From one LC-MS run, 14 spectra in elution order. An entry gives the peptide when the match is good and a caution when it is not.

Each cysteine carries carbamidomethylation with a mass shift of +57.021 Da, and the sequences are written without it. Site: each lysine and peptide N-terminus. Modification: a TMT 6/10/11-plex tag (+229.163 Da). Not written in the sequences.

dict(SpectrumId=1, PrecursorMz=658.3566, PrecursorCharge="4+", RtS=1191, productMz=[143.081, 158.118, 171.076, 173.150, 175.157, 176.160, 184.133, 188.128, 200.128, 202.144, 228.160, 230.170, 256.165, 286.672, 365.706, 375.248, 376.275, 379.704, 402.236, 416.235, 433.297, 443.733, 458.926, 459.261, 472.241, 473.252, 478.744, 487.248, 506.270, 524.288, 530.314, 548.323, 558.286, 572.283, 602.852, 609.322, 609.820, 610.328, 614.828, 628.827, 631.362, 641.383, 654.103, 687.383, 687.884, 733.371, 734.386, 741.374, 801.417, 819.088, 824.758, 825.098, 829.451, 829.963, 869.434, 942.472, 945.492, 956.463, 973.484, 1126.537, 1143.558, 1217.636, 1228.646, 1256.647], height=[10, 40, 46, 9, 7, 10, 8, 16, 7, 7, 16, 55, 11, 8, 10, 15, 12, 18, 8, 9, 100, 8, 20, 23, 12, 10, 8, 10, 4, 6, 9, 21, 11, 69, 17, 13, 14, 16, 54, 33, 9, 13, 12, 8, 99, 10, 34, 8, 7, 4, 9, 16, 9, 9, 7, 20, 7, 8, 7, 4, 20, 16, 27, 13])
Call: GERGEAGSP(ox)GIP(ox)GP(ox)KGEDGK
Estimated probability: 75%
Assigned peaks:
  143.081 int. P(ox)G-CO
  171.076 int. P(ox)G
  230.170 tag ion
  286.672 b(3)(2+)
  376.275 y(1)
  379.704 b(5)(2+)
  402.236 y(7)(3+)
  416.235 b(2)
  433.297 y(2)
  443.733 b(7)(2+)
  458.926 y(9)(3+)
  459.261 y(9)(3+)+i
  487.248 b(8)(2+)
  530.314 y(3)-H2O
  548.323 y(3)
  572.283 b(10)(2+)
  602.852 y(7)(2+)
  628.827 b(11)(2+)
  631.362 y(8)(2+)
  641.383 int. P(ox)GP(ox)K
  654.103 p-NH3(4+)
  687.884 y(9)(2+)
  733.371 b(18)(3+)
  734.386 y(5)
  741.374 b(5)-NH3
  869.434 b(7)-NH3
  945.492 a(8)
  956.463 b(8)-NH3
  973.484 b(8)
  1126.537 b(10)-NH3
  1143.558 b(10)
  1228.646 a(11)
  1256.647 b(11)

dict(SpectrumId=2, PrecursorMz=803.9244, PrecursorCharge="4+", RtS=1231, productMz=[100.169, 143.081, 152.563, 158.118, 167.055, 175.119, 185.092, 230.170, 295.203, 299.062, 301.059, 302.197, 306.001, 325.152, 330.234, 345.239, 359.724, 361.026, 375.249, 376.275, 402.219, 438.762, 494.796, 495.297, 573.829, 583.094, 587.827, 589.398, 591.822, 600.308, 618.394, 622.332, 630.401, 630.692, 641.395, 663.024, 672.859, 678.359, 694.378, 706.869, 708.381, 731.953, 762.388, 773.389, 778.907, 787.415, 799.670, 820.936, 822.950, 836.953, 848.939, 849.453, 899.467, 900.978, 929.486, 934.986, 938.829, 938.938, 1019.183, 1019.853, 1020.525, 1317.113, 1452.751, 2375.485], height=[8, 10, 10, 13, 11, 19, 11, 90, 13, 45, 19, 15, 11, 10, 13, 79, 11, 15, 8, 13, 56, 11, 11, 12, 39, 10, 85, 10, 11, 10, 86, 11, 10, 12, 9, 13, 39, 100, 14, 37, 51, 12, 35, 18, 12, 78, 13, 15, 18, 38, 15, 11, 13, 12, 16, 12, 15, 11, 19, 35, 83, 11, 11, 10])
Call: GDTGAKGEP(ox)GATGVQGP(ox)P(ox)GPAGEEGKR
Estimated probability: 35%
Alternative assignments: GDTGAKGEP(ox)GATGVQGPP(ox)GP(ox)AGEEGKR (35%)
The fragments leave the site open.
Assigned peaks (top candidate):
  175.119 y(1)
  230.170 tag ion
  295.203 y(3)(2+)
  359.724 y(4)(2+)
  402.219 b(2)
  494.796 b(6)(2+)
  495.297 b(6)(2+)+i
  587.827 b(8)(2+)
  589.398 y(3)
  672.859 b(10)(2+)
  678.359 y(11)(2+)
  706.869 y(12)(2+)
  708.381 b(11)(2+)
  762.388 y(13)-NH3(2+)
  778.907 b(13)-NH3(2+)
  787.415 b(13)(2+)
  799.670 p-NH3(4+)
  836.953 b(14)(2+)
  848.939 y(15)(2+)
  899.467 y(16)(2+)
  900.978 b(15)(2+)
  929.486 b(16)(2+)
  934.986 y(17)(2+)

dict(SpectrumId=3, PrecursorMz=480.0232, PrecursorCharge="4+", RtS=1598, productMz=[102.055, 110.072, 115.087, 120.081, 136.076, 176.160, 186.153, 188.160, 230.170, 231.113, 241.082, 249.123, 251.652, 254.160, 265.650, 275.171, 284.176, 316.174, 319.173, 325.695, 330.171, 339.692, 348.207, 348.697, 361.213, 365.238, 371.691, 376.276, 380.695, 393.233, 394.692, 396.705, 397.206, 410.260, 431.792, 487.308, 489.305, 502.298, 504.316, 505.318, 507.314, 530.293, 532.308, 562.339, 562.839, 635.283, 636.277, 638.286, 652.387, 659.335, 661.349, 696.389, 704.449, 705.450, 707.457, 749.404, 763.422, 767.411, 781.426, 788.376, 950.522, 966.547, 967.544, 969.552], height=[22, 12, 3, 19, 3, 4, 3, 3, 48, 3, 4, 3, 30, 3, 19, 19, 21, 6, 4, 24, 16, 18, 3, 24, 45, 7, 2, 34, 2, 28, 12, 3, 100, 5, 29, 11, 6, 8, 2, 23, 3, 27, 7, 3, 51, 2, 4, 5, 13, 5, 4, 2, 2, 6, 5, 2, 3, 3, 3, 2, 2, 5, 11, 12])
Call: YREN(deam)FDKEK
Estimated probability: 99%
Assigned peaks:
  102.055 E immonium
  120.081 F immonium
  136.076 Y immonium
  230.170 tag ion
  275.171 b(2)(2+)
  339.692 b(3)(2+)
  365.238 a(1)
  376.276 y(1)
  393.233 b(1)
  397.206 b(4)(2+)
  431.792 y(3)(2+)
  487.308 y(2)-H2O
  489.305 y(4)(2+)
  505.318 y(2)
  532.308 b(2)-NH3
  562.839 y(5)(2+)
  661.349 b(3)-NH3
  749.404 int. FDKE

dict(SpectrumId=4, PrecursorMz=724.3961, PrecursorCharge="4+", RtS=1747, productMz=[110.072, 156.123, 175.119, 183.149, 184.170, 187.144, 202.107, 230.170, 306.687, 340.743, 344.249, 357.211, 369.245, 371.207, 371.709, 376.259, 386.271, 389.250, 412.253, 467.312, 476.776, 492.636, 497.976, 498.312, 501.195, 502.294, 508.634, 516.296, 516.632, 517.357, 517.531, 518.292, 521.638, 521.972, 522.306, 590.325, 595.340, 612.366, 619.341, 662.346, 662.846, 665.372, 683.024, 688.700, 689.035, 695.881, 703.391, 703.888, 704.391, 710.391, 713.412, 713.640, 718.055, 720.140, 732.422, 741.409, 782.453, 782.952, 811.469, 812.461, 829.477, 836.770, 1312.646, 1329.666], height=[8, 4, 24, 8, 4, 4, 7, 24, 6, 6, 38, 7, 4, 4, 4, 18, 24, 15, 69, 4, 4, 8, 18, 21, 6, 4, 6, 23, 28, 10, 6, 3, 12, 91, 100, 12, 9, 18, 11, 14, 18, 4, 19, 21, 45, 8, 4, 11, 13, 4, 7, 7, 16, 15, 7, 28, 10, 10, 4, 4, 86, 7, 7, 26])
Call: RPEEPPRKDPSSNDPLTETIR isolated at M+2
Estimated probability: 99%
Assigned peaks:
  175.119 y(1)
  230.170 tag ion
  306.687 b(3)(2+)
  371.207 b(4)(2+)
  371.709 b(4)(2+)+i
  386.271 b(1)
  389.250 y(3)
  501.195 int. PSSND
  518.292 y(4)
  521.972 b(9)(3+)
  522.306 b(9)(3+)+i
  595.340 b(3)-NH3
  612.366 b(3)
  619.341 y(5)
  688.700 b(14)(3+)
  689.035 b(14)(3+)+i
  713.412 a(4)
  718.055 y(17)(3+)
  732.422 y(6)
  741.409 b(4)
  782.453 b(9)(2+)
  782.952 b(9)(2+)+i
  811.469 y(7)-H2O
  829.477 y(7)
  1312.646 y(12)-NH3
  1329.666 y(12)

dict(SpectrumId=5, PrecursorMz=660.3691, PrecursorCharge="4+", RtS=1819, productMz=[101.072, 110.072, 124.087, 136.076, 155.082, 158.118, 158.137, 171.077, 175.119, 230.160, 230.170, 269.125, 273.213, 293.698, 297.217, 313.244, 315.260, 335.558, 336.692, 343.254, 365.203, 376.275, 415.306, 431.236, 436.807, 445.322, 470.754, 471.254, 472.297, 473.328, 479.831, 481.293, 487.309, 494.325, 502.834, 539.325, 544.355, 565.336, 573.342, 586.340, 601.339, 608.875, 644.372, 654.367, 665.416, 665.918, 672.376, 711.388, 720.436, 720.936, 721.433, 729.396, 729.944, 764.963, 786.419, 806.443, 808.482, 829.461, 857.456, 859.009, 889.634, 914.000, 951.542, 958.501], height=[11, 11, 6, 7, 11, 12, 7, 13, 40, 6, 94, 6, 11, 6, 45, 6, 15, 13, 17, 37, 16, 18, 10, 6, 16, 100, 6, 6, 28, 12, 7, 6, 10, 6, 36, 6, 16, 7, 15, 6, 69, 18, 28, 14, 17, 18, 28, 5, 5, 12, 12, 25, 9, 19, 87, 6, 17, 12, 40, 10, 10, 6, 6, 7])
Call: LEEAGGATSAQIEM(ox)N(deam)KKR isolated at M+1
Estimated probability: 90%
Assigned peaks:
  101.072 Q immonium
  175.119 y(1)
  230.170 tag ion
  297.217 y(3)(3+)
  315.260 a(1)
  335.558 y(4)(3+)
  343.254 b(1)
  436.807 y(3)-NH3(2+)
  445.322 y(3)(2+)
  472.297 b(2)
  494.325 y(4)-NH3(2+)
  502.834 y(4)(2+)
  573.342 a(3)
  601.339 b(3)
  654.367 b(4)-H2O
  672.376 b(4)
  711.388 b(5)-H2O
  729.396 b(5)
  786.419 b(6)
  829.461 a(7)
  857.456 b(7)
  889.634 y(3)
  958.501 b(8)

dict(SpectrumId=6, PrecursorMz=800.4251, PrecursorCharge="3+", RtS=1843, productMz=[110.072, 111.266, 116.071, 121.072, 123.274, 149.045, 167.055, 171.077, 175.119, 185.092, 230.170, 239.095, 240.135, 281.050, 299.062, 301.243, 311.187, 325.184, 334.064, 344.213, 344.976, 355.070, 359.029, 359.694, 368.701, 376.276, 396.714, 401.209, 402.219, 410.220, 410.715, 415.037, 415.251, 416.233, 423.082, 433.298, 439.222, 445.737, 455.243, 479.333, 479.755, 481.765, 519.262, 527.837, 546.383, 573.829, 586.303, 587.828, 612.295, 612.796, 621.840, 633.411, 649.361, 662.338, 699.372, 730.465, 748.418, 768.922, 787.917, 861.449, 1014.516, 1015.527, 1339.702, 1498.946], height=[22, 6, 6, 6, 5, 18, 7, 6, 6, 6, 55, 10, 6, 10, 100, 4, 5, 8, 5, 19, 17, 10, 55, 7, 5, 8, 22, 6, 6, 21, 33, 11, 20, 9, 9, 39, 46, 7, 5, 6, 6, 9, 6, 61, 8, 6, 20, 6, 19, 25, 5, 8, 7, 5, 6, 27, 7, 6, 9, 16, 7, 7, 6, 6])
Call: NAPHSTAEEGVEGSAPSLGK isolated at M+3
Estimated probability: 99%
Assigned peaks:
  110.072 H immonium
  230.170 tag ion
  325.184 b(4)(2+)
  344.213 b(1)
  359.694 b(5)-H2O(2+)
  368.701 b(5)(2+)
  376.276 y(1)
  410.220 b(6)-H2O(2+)
  410.715 b(6)-NH3(2+)
  415.251 b(2)
  433.298 y(2)
  445.737 b(7)-H2O(2+)
  519.262 b(8)(2+)
  546.383 y(3)
  612.295 b(10)(2+)
  612.796 b(10)(2+)+i
  633.411 y(4)
  649.361 b(4)
  730.465 y(5)

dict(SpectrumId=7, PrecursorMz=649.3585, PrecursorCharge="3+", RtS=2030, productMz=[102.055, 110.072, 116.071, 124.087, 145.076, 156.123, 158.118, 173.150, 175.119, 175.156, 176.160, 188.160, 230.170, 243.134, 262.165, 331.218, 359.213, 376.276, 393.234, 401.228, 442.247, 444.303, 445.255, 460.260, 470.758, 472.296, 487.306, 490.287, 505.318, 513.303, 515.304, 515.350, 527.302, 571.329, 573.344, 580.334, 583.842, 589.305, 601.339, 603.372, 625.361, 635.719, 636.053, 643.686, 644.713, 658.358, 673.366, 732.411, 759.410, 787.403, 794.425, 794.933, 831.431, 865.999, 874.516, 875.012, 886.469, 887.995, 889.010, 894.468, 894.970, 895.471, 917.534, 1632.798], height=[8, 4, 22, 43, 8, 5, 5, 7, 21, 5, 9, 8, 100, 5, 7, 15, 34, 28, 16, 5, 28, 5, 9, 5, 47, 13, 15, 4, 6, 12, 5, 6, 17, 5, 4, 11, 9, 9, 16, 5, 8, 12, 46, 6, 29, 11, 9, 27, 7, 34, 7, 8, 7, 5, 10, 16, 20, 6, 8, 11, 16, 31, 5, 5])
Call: ELEGEVE(me)NE(me)QKR
Estimated probability: 90%
Assigned peaks:
  102.055 E immonium
  175.119 y(1)
  230.170 tag ion
  331.218 a(1)
  359.213 b(1)
  444.303 a(2)
  472.296 b(2)
  515.350 y(2)-NH3
  571.329 y(7)-H2O(2+)
  573.344 a(3)
  580.334 y(7)(2+)
  601.339 b(3)
  643.686 p-NH3(3+)
  658.358 b(4)
  673.366 y(9)(2+)
  759.410 a(5)
  787.403 b(5)
  794.425 y(11)(2+)
  794.933 y(11)(2+)+i
  886.469 b(6)
  917.534 y(5)

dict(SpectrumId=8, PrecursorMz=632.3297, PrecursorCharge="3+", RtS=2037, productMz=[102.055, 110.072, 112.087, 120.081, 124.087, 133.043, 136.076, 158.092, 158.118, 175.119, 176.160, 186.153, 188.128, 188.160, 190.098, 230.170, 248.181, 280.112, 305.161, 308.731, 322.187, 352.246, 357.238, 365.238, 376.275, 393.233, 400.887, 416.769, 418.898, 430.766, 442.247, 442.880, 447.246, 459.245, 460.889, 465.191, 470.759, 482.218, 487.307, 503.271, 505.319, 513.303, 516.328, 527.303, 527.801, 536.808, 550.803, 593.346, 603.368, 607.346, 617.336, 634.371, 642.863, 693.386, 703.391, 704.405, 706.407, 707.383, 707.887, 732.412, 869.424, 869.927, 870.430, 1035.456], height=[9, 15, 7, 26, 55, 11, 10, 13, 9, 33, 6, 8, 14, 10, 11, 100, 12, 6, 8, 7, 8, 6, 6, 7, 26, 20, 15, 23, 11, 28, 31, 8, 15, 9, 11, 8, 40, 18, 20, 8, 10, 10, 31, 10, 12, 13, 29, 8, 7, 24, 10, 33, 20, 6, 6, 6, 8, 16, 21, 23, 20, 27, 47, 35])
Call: GKSEE(-h2o)ELAECFR
Estimated probability: 45%
Alternative assignments: GKSEEE(-h2o)LAECFR (40%); GKS(-h2o)EEELAECFR (5%)
The fragments leave the site open.
Assigned peaks (top candidate):
  102.055 E immonium
  112.087 R-NH3 immonium
  120.081 F immonium
  133.043 C(cam) immonium
  158.092 y(1)-NH3
  175.119 y(1)
  230.170 tag ion
  305.161 y(2)-NH3
  322.187 y(2)
  357.238 b(3)-H2O(2+)
  430.766 b(4)(2+)
  465.191 y(3)-NH3
  482.218 y(3)
  550.803 b(6)(2+)
  607.346 b(7)(2+)
  642.863 b(8)(2+)
  707.383 b(9)(2+)
  707.887 b(9)(2+)+i
  1035.456 y(8)

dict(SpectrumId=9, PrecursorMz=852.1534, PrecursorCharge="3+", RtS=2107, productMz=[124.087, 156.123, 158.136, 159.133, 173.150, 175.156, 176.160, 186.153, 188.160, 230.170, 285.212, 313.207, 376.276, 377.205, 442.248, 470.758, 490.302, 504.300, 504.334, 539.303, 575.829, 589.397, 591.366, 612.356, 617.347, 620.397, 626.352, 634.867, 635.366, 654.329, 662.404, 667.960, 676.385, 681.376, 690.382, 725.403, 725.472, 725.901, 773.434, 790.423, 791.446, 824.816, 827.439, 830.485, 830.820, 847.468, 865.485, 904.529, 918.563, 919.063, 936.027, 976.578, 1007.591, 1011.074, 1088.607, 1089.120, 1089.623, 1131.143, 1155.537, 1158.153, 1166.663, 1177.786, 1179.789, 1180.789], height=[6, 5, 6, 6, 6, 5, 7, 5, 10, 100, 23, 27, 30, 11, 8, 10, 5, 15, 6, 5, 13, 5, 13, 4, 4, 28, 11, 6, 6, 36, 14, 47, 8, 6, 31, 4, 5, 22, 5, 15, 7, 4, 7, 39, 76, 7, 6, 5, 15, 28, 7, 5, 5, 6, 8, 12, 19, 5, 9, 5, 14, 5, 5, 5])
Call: M(ox)PEDGLSEDKKPFK isolated at M+1
Estimated probability: 80%
Assigned peaks:
  230.170 tag ion
  376.276 y(1)
  377.205 b(1)
  539.303 b(3)-CH4SO
  620.397 y(3)
  654.329 b(4)-CH4SO
  667.960 y(5)(2+)
  725.472 y(6)(2+)
  830.485 p-CH4SO(3+)
  830.820 p-CH4SO(3+)+i
  918.563 y(10)(2+)
  919.063 y(10)(2+)+i
  1089.120 y(13)(2+)
  1089.623 y(13)(2+)+i
  1155.537 b(9)-CH4SO

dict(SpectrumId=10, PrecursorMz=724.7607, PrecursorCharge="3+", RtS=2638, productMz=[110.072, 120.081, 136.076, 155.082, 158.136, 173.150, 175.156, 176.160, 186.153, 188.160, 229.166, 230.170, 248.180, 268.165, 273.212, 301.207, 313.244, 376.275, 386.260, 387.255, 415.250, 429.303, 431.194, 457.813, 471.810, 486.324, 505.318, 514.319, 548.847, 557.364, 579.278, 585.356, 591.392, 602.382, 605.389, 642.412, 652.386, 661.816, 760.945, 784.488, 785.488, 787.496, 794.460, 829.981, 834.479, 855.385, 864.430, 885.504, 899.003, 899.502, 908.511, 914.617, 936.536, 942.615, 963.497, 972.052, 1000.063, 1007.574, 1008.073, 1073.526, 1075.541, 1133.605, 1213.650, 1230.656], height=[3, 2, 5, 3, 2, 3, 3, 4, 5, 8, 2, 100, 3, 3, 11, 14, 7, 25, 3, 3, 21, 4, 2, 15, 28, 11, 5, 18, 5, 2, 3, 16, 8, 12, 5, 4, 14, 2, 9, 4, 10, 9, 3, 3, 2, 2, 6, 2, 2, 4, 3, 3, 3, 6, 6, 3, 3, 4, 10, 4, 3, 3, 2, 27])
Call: ANVAKPGLVD(-h2o)DFEK
Estimated probability: 45%
Alternative assignments: ANVAKPGLVDD(-h2o)FEK (45%)
The fragments leave the site open.
Assigned peaks (top candidate):
  120.081 F immonium
  155.082 int. PG
  230.170 tag ion
  268.165 int. PGL
  273.212 a(1)
  301.207 b(1)
  376.275 y(1)
  387.255 a(2)
  415.250 b(2)
  429.303 int. AK
  471.810 b(5)(2+)
  486.324 a(3)
  505.318 y(2)
  514.319 b(3)
  548.847 b(7)(2+)
  557.364 a(4)
  579.278 int. PGLVD(-h2o)D
  585.356 b(4)
  605.389 b(8)(2+)
  642.412 int. NVAK
  652.386 y(3)
  760.945 b(11)(2+)
  794.460 y(10)(2+)
  829.981 y(11)(2+)
  834.479 b(12)(2+)
  864.430 y(5)
  899.003 b(13)(2+)
  899.502 b(13)(2+)+i
  914.617 a(5)
  936.536 y(13)(2+)
  942.615 b(5)
  963.497 y(6)
  1133.605 y(8)
  1230.656 y(9)

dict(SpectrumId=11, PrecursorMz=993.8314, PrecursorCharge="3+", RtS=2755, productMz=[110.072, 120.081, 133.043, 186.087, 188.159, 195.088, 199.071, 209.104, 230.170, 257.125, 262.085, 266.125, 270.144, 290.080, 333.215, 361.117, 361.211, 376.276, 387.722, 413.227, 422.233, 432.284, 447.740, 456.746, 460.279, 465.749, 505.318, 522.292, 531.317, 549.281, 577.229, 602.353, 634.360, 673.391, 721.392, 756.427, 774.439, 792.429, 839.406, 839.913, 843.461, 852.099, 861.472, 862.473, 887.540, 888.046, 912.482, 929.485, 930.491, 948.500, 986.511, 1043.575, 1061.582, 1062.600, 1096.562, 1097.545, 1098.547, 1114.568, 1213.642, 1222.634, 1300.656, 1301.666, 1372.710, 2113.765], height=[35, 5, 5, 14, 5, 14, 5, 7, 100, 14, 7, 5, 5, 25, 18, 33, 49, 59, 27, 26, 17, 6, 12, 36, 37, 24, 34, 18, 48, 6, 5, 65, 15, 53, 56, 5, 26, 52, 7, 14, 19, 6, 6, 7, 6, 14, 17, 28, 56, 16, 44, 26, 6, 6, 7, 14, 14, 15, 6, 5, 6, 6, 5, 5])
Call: MVAAATSSLCEAANASVQGHASEEK isolated at M+2
Estimated probability: 95%
Assigned peaks:
  110.072 H immonium
  133.043 C(cam) immonium
  186.087 int. AN
  195.088 int. GH
  209.104 int. HA
  230.170 tag ion
  257.125 int. AAN
  262.085 int. CE-CO
  266.125 int. GHA
  290.080 int. CE
  333.215 a(1)
  361.117 int. CEA
  361.211 b(1)
  376.276 y(1)
  432.284 a(2)
  460.279 b(2)
  505.318 y(2)
  531.317 b(3)
  549.281 y(8)-NH3(2+)
  602.353 b(4)
  634.360 y(3)
  673.391 b(5)
  721.392 y(4)
  756.427 b(6)-H2O
  774.439 b(6)
  792.429 y(5)
  843.461 b(7)-H2O
  861.472 b(7)
  862.473 b(7)+i
  929.485 y(6)
  930.491 b(8)-H2O
  948.500 b(8)
  986.511 y(7)
  1043.575 b(9)-H2O
  1061.582 b(9)
  1096.562 y(8)-H2O
  1097.545 y(8)-NH3
  1098.547 y(8)-NH3+i
  1114.568 y(8)
  1213.642 y(9)

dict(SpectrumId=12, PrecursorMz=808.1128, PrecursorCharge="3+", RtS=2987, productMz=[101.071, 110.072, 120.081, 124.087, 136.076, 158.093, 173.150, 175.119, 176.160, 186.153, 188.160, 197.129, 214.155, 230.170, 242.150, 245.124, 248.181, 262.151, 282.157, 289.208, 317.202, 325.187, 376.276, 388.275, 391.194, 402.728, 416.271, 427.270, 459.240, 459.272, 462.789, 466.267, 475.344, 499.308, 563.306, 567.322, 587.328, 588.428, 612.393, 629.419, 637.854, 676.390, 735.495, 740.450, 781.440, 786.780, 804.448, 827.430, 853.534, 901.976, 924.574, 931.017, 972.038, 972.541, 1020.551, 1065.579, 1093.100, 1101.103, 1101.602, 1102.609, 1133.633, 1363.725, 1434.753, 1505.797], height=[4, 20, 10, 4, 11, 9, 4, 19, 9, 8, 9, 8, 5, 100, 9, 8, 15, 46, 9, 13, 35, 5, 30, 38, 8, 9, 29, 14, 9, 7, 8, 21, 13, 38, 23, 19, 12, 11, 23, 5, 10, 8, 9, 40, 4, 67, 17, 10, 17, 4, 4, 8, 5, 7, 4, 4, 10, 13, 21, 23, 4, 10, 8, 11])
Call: SVM(ox)LQIAATELE(me)KEESR
Estimated probability: 45%
Alternative assignments: SVM(ox)LQIAATELEKE(me)ESR (45%)
The fragments leave the site open.
Assigned peaks (top candidate):
  101.071 Q immonium
  158.093 y(1)-NH3
  175.119 y(1)
  230.170 tag ion
  245.124 y(2)-NH3
  262.151 y(2)
  289.208 a(1)
  317.202 b(1)
  388.275 a(2)
  391.194 y(3)
  416.271 b(2)
  499.308 b(3)-CH4SO
  563.306 b(3)
  567.322 y(7)(2+)
  612.393 b(4)-CH4SO
  676.390 b(4)
  740.450 b(5)-CH4SO
  786.780 p-CH4SO(3+)
  804.448 b(5)
  853.534 b(6)-CH4SO
  924.574 b(7)-CH4SO
  1020.551 y(6)
  1133.633 y(7)
  1363.725 y(9)
  1434.753 y(10)
  1505.797 y(11)

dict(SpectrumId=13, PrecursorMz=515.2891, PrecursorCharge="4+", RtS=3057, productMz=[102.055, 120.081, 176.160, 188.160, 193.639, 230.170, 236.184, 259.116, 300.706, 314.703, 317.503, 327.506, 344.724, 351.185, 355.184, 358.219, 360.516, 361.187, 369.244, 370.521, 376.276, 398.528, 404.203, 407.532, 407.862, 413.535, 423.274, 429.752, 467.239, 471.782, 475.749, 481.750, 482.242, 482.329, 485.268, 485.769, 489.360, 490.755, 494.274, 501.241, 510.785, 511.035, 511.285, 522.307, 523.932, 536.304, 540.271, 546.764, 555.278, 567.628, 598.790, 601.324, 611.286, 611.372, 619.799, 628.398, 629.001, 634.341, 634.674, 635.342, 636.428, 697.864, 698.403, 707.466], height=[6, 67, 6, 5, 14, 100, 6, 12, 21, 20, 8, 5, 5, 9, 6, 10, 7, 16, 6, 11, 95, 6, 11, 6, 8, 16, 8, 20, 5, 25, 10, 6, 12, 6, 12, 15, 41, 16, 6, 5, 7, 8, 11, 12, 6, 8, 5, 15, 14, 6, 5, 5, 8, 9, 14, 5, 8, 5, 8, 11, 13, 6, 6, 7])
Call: RIESLNEEIAFLK + a calcium ion in place of two protons (+37.947 Da) (site open)
Estimated probability: 90%
Assigned peaks:
  102.055 E immonium
  120.081 F immonium
  193.639 b(1)(2+)
  230.170 tag ion
  314.703 b(3)(2+)
  358.219 b(4)(2+)
  376.276 y(1)
  471.782 b(6)(2+)
  482.329 b(2)-NH3
  485.268 y(6)-H2O(2+)
  489.360 y(2)
  494.274 y(6)(2+)
  510.785 p-H2O(4+)
  511.035 p-NH3(4+)
  511.285 p-NH3(4+)+i
  536.304 b(7)(2+)
  611.286 b(8)-NH3(2+)
  611.372 b(3)-NH3
  619.799 b(8)(2+)
  628.398 b(3)
  636.428 y(3)
  698.403 b(4)-NH3
  707.466 y(4)

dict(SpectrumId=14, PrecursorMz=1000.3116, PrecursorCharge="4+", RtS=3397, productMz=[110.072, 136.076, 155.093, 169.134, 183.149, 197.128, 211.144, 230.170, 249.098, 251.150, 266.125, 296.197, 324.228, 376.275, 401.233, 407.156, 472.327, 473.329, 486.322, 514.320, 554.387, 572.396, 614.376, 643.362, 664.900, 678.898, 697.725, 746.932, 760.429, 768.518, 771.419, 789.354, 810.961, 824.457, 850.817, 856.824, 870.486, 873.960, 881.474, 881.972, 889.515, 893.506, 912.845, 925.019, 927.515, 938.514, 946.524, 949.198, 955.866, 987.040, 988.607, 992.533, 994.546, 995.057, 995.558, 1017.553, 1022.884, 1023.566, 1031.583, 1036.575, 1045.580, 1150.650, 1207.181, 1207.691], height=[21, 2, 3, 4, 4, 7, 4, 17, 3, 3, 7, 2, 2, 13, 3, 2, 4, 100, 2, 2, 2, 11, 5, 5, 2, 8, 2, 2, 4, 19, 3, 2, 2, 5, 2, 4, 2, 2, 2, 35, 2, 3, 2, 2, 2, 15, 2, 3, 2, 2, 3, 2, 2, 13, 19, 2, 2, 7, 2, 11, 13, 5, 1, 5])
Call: GNLEQVKEYQDLLTPLLHQTTEGYPVVPK isolated at M+1
Estimated probability: 95%
Assigned peaks:
  110.072 H immonium
  136.076 Y immonium
  169.134 int. PV-CO
  183.149 int. PL-CO
  197.128 int. PV
  211.144 int. PL
  230.170 tag ion
  251.150 int. LH
  266.125 int. HQ
  296.197 int. PVV
  324.228 int. PLL
  376.275 y(1)
  401.233 b(2)
  407.156 int. YQD
  473.329 y(2)
  486.322 a(3)
  514.320 b(3)
  554.387 y(3)-H2O
  572.396 y(3)
  614.376 b(7)(2+)
  643.362 b(4)
  678.898 b(8)(2+)
  760.429 b(9)(2+)
  768.518 y(5)
  771.419 b(5)
  824.457 b(10)(2+)
  850.817 b(18)(3+)
  870.486 b(6)
  881.972 b(11)(2+)
  893.506 b(19)(3+)
  938.514 b(12)(2+)
  988.607 y(7)
  995.057 b(13)(2+)
  995.558 p-H2O(4+)
  1022.884 b(23)(3+)
  1036.575 b(14)-H2O(2+)
  1045.580 b(14)(2+)
  1150.650 b(16)(2+)
  1207.181 b(17)(2+)
  1207.691 b(17)(2+)+i

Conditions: Source organism: Mus musculus. The sample: strain: C57BL/6 background; material: tibialis anterior muscle; health: mixed: healthy and Duchenne muscular dystrophy models; multiplexed genotypes: wild type, mdx, mdx52 (3 mice each); fraction: IEF fraction 71. The enzyme used for digestion was trypsin. Recorded with HCD fragmentation (instrument: Q Exactive).